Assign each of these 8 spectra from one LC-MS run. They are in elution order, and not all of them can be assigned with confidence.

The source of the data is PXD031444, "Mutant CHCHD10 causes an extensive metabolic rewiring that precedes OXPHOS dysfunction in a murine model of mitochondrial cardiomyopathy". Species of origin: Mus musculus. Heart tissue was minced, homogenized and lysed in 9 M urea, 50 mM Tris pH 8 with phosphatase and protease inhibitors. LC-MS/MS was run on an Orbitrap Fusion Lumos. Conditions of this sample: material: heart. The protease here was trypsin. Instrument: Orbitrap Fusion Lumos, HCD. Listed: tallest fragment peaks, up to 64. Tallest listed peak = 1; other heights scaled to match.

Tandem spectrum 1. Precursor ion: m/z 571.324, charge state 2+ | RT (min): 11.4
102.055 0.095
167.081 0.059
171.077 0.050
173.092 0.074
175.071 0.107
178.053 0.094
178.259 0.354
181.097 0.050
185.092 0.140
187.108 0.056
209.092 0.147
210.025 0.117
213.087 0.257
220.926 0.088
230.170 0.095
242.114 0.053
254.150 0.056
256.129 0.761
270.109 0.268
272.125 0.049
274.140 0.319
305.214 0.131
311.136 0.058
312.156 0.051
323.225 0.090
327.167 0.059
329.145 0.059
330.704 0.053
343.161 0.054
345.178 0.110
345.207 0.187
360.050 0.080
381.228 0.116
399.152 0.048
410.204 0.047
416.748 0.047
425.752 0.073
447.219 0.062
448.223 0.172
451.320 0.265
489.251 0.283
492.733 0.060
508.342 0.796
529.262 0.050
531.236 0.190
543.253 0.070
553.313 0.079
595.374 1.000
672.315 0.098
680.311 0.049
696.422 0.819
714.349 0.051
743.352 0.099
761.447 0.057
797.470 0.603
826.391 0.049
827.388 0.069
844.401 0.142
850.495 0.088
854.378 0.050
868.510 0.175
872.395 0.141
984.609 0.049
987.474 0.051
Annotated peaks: 451.320 -> y1 +K[TMTpro], 508.342 -> y2 +G, 595.374 -> y3 +S, 696.422 -> y4 +T, 797.470 -> y5 +T, 868.510 -> y6 +A, 175.071 -> b2 +SS, 274.140 -> b3 +V, 345.178 -> b4 +A, 850.495 -> y6-H2O, 425.752 -> y6-H2O^2, 256.129 -> b3-H2O, 327.167 -> b4-H2O, 529.262 -> b6-H2O, 173.092 -> internal AT, 187.108 -> internal SV, 305.214 -> cleaved tag
First choice: SSVATTSGK[TMTpro]
Confidence: firm, 99%
Matched intensity: 54%

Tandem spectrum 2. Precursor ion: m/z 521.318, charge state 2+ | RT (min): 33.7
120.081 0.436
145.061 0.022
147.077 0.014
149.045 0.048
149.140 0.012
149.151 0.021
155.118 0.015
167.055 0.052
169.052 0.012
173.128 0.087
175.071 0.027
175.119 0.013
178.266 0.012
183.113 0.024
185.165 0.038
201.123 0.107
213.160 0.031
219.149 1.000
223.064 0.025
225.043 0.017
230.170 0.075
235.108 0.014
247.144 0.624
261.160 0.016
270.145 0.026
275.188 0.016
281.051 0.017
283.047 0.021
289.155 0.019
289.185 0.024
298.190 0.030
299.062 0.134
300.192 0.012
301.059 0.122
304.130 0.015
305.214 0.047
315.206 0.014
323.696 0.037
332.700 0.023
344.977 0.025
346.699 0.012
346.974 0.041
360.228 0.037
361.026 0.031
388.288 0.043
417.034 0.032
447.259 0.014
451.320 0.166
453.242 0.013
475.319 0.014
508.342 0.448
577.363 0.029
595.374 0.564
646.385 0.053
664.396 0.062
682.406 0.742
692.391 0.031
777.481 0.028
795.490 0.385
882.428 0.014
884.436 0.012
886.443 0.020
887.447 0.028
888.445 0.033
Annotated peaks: 451.320 -> y1 +K[TMTpro], 508.342 -> y2 +G, 595.374 -> y3 +S, 682.406 -> y4 +S, 795.490 -> y5 +L, 247.144 -> b2 +FV, 360.228 -> b3 +L, 447.259 -> b4 +S, 577.363 -> y3-H2O, 664.396 -> y4-H2O, 332.700 -> y4-H2O^2, 777.481 -> y5-H2O, 219.149 -> a2, 145.061 -> internal SG, 147.077 -> internal SS-CO, 173.128 -> internal LS-CO, 175.071 -> internal SS, 183.113 -> internal LS-H2O, 185.165 -> internal VL-CO, 201.123 -> internal LS, 213.160 -> internal VL, 300.192 -> internal VLS, 120.081 -> imm F, 305.214 -> cleaved tag
First choice: FVLSSGK[TMTpro]
Confidence: firm, 98%
Matched intensity: 80%

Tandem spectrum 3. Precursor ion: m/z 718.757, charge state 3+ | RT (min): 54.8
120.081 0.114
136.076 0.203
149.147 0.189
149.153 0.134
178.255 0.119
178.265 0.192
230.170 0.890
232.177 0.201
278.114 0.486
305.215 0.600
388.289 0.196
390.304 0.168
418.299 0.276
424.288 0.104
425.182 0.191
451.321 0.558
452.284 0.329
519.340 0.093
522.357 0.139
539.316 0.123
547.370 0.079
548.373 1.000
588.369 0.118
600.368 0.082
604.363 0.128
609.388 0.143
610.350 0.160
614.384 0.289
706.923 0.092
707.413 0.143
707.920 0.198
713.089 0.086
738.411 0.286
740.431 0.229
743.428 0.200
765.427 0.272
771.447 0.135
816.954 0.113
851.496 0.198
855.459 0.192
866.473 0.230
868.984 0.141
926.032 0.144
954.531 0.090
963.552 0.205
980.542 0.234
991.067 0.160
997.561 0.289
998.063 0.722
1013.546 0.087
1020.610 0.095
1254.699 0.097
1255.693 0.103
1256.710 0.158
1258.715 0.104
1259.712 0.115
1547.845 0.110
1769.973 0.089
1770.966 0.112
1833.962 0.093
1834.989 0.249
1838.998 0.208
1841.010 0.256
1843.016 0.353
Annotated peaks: 451.321 -> y1 +K[TMTpro], 522.357 -> y2 +A, 609.388 -> y3 +S, 740.431 -> y4 +M, 855.459 -> y5 +D, 954.531 -> y6 +V, 418.299 -> b1 +[TMTpro]-I, 604.363 -> b3 +GE, 600.368 -> b5^2 +K[TMTpro]Y, 707.413 -> b7^2 +VD, 390.304 -> a1, 136.076 -> imm Y, 305.215 -> cleaved tag, 707.920 -> b7^2 iso1
First choice: [TMTpro]-IGEK[TMTpro]YVDMSAK[TMTpro] picked at isotope +1
Confidence: firm, 99%
Matched intensity: 23%

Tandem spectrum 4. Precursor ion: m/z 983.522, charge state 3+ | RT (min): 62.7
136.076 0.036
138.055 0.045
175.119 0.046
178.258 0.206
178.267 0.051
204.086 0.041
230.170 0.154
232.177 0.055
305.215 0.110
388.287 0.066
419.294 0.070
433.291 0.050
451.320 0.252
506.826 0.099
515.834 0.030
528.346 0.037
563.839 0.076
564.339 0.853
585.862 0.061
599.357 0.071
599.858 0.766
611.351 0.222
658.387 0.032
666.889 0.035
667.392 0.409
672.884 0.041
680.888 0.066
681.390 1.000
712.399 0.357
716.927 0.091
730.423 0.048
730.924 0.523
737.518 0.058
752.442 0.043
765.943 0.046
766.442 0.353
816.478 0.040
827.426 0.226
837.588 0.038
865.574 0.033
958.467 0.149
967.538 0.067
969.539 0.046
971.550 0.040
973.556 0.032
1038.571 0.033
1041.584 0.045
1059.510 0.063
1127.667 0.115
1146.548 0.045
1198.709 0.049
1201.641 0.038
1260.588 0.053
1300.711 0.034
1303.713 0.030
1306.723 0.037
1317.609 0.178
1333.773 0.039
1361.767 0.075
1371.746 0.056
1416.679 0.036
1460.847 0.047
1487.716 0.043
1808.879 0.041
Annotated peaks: 451.320 -> y1 +K[TMTpro], 611.351 -> y2 +C[Carbamidomethyl], 712.399 -> y3 +T, 827.426 -> y4 +D, 958.467 -> y5 +M, 1059.510 -> y6 +T, 1146.548 -> y7 +S, 1260.588 -> y9 +GG, 1317.609 -> y10 +G, 1416.679 -> y11 +V, 1487.716 -> y12 +A, 737.518 -> b1 +[TMTpro]-K[TMTpro], 865.574 -> b3 +GA, 433.291 -> b3^2, 506.826 -> b4^2 +F, 1127.667 -> b5 +D, 564.339 -> b5^2, 1198.709 -> b6 +A, 599.858 -> b6^2, 1361.767 -> b7 +Y, 681.390 -> b7^2, 1460.847 -> b8 +V, 730.924 -> b8^2, 766.442 -> b9^2 +A, 837.588 -> a3, 1333.773 -> a7, 136.076 -> imm Y, 305.215 -> cleaved tag
First choice: [TMTpro]-K[TMTpro]GAFDAYVAVGGGSTMDTC[Carbamidomethyl]K[TMTpro] picked at isotope +1
Confidence: firm, 99%
Matched intensity: 71%

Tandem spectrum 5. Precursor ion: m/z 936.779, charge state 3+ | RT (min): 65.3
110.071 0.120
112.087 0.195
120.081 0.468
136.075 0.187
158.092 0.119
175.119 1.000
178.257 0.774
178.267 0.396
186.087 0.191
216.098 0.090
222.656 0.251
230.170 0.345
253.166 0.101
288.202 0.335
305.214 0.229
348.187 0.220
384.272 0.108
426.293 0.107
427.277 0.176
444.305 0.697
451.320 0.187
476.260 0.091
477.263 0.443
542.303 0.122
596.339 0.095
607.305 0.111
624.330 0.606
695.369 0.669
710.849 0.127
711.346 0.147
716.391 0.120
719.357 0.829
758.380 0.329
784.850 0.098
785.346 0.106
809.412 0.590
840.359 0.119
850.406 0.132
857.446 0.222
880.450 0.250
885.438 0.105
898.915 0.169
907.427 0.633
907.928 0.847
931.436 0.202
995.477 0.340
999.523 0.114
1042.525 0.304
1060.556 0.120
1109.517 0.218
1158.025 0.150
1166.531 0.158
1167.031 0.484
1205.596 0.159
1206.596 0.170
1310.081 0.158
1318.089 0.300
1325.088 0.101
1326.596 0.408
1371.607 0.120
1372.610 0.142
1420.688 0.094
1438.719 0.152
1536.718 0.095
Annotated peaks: 175.119 -> y1 +R, 444.305 -> y3 +LR, 222.656 -> y3^2, 719.357 -> y12^2, 850.406 -> y14^2 +FD, 907.427 -> y15^2 +N, 1166.531 -> y20^2, 477.263 -> b2 +[TMTpro]-GD, 624.330 -> b3 +F, 695.369 -> b4 +A, 809.412 -> b5 +N, 880.450 -> b6 +A, 995.477 -> b7 +N[Deamidated], 1109.517 -> b8 +N, 1371.607 -> b10 +FD, 158.092 -> y1-NH3, 426.293 -> y3-H2O, 427.277 -> y3-NH3, 542.303 -> y4-NH3, 758.380 -> y6-NH3, 857.446 -> y7-NH3, 1042.525 -> y9-NH3, 1205.596 -> y10-NH3, 1420.688 -> y12-NH3, 710.849 -> y12-NH3^2, 898.915 -> y15-NH3^2, 1158.025 -> y20-NH3^2, 596.339 -> a3, 186.087 -> internal AN, 216.098 -> internal NT, 112.087 -> imm R-NH3, 120.081 -> imm F, 136.075 -> imm Y, 305.214 -> cleaved tag, 711.346 -> y12-NH3^2 iso1, 907.928 -> y15^2 iso1, 1206.596 -> y10-NH3 iso1, 1372.610 -> b10 iso1
First choice: [TMTpro]-GDFANAN[Deamidated]NFDNTYGQVSEDLRR
Confidence: good, 90%
Matched intensity: 68%

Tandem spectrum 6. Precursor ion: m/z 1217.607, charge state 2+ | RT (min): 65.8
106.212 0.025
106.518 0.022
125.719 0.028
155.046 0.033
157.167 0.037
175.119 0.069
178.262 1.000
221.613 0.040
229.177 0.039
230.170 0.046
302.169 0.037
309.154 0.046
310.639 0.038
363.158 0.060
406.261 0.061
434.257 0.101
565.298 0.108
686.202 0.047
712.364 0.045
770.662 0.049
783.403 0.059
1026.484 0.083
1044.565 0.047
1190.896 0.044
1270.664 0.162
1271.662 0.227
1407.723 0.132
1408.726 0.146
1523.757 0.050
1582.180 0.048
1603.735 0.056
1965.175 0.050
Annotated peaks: 175.119 -> y1 +R, 1044.565 -> y9, 1270.664 -> y11 +PE, 1407.723 -> y12 +H, 434.257 -> b1 +[TMTpro]-E, 565.298 -> b2 +M, 712.364 -> b3 +F, 783.403 -> b4 +A, 1026.484 -> b6 +QD, 406.261 -> a1, 1271.662 -> y11 iso1, 1408.726 -> y12 iso1
First choice: [TMTpro]-EMFAQDHPEVNSLEEVVR picked at isotope +1
Confidence: good, 90%
Matched intensity: 41%

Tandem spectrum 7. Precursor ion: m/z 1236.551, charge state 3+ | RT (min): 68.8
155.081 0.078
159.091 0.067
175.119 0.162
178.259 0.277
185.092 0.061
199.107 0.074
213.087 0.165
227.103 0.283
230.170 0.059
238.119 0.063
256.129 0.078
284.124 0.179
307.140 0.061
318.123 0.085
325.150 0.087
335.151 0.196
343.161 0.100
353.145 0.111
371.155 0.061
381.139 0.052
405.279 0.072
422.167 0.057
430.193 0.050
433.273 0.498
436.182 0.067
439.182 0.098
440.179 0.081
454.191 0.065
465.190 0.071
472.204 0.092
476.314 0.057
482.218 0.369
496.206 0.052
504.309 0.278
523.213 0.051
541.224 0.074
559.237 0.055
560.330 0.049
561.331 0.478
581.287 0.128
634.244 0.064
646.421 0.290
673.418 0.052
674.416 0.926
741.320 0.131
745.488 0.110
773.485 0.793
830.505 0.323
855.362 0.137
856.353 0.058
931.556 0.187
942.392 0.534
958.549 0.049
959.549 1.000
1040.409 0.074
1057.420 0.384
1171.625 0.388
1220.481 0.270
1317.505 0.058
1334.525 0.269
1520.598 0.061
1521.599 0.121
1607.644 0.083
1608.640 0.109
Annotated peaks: 175.119 -> y1 +R, 335.151 -> y2 +C[Carbamidomethyl], 482.218 -> y3 +F, 581.287 -> y4 +V, 741.320 -> y5 +C[Carbamidomethyl], 855.362 -> y6 +N, 942.392 -> y7 +S, 1057.420 -> y8 +D, 1220.481 -> y9 +Y, 1334.525 -> y10 +N, 1520.598 -> y11 +W, 1607.644 -> y12 +S, 433.273 -> b1 +[TMTpro]-Q, 504.309 -> b2 +A, 561.331 -> b3 +G, 674.416 -> b4 +L, 773.485 -> b5 +V, 830.505 -> b6 +G, 959.549 -> b7 +E, 1171.625 -> b9 +PD, 318.123 -> y2-NH3, 465.190 -> y3-NH3, 1317.505 -> y10-NH3, 405.279 -> a1, 476.314 -> a2, 646.421 -> a4, 745.488 -> a5, 931.556 -> a7, 155.081 -> internal PG, 185.092 -> internal SP, 199.107 -> internal EP-CO, 213.087 -> internal PD, 227.103 -> internal EP, 238.119 -> internal PGT-H2O, 256.129 -> internal PGT, 284.124 -> internal GEP, 343.161 -> internal SPGT, 371.155 -> internal PEGS, 439.182 -> internal EPDP, 472.204 -> internal PGTSE, 496.206 -> internal PDPEG, 559.237 -> internal PGTSES, 159.091 -> imm W, 1521.599 -> y11 iso1, 1608.640 -> y12 iso1
First choice: [TMTpro]-QAGLVGEPDPEGSSPGTSESWNYDSNC[Carbamidomethyl]VFC[Carbamidomethyl]R picked at isotope +1
Confidence: firm, 99%
Matched intensity: 88%

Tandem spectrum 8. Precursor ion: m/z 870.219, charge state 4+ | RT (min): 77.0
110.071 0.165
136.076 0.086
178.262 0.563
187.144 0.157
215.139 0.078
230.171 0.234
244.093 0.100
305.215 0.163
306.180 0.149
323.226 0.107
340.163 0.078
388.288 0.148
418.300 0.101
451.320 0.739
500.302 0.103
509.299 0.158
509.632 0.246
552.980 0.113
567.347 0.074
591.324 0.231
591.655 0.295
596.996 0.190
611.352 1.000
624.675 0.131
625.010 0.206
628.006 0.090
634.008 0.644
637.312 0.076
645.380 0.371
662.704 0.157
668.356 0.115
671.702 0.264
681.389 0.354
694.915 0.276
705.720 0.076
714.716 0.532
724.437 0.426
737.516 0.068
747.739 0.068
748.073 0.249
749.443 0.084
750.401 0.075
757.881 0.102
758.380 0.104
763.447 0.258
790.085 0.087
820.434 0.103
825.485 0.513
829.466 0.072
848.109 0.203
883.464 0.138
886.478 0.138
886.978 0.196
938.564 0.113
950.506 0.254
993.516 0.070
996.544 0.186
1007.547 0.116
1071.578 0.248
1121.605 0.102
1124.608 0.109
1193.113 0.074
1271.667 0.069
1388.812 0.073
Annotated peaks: 451.320 -> y1 +K[TMTpro], 611.352 -> y2 +C[Carbamidomethyl], 306.180 -> y2^2, 724.437 -> y3 +L, 825.485 -> y4 +T, 938.564 -> y5 +L, 737.516 -> b1 +[TMTpro]-K[TMTpro], 996.544 -> b11-NH3^2, 110.071 -> imm H, 136.076 -> imm Y, 305.215 -> cleaved tag
First choice: [TMTpro]-K[TMTpro]AYWQVHMDQLEVGN[Deamidated]ELTLC[Carbamidomethyl]K[TMTpro] picked at isotope +2
Confidence: tentative, 40%
Other possibilities: [TMTpro]-K[TMTpro]AYWQ[Deamidated]VHMDQLEVGNELTLC[Carbamidomethyl]K[TMTpro] picked at isotope +2 (speculative, 15%); [TMTpro]-K[TMTpro]AYWQVHMDQ[Deamidated]LEVGNELTLC[Carbamidomethyl]K[TMTpro] picked at isotope +2 (speculative, 10%); [TMTpro]-K[TMTpro]AYWQVHMDQLEVGNELTLC[Carbamidomethyl]K[TMTpro] picked at isotope +3 (speculative, 5%)
The 1 Da shift has two readings: isotope or deamidation.